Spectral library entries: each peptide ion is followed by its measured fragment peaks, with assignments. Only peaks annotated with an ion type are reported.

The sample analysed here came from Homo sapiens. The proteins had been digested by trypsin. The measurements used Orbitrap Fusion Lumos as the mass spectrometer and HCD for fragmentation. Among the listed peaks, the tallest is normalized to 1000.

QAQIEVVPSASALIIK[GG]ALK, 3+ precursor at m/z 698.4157
* (686.457, 1000) y5
* (1325.819, 897) y12
* (799.542, 861) y6
* (663.414, 806) y12++
* (912.625, 781) y7
* (311.136, 617) b3-NH3
* (573.374, 555) y4
* (768.425, 534) b7
* (1070.697, 503) y9
* (750.418, 423) b7-H2O
* (669.357, 422) b6
* (553.265, 333) b5-NH3
* (1228.764, 299) y11
* (651.348, 291) b6-H2O
* (983.665, 286) y8
* (328.161, 254) b3
* (243.133, 215) IE internal
* (527.283, 201) PSASAL internal
* (342.202, 200) IEV internal
* (331.233, 185) y3
* (1142.747, 164) y10 isotope
* (424.220, 164) b4-NH3
* (167.081, 162) PS-H2O internal
* (1141.742, 154) y10
* (200.102, 136) b2
* (552.275, 135) b5-H2O
* (185.092, 129) PS internal
* (570.288, 125) b5
* (172.107, 109) a2
Confidence in the match: 99%

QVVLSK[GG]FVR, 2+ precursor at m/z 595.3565
* (863.512, 1000) y6
* (962.579, 983) y7
* (586.352, 981) p-H2O++
* (750.426, 738) y5
* (200.139, 422) a2
* (432.262, 257) y6++
* (228.135, 195) b2
* (175.119, 182) y1
* (120.081, 115) immonium F
Confidence in the match: 98%

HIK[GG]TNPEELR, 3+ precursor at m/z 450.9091
* (322.174, 1000) y5++
* (643.342, 929) y5
* (417.247, 586) y3
* (175.118, 416) y1
* (251.149, 377) b2
* (223.156, 356) a2
* (346.180, 347) b5-NH3++
* (288.204, 334) y2
Confidence in the match: 99%

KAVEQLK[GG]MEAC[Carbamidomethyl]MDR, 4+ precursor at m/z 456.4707
* (421.187, 1000) y3
* (781.306, 926) y6
* (581.216, 912) y4
* (556.306, 753) b5
* (175.119, 732) y1
* (577.738, 653) y8++
* (912.343, 584) y7
Confidence in the match: 95%
Also possible: K[GG]AVEQLKMEAC[Carbamidomethyl]MDR 5%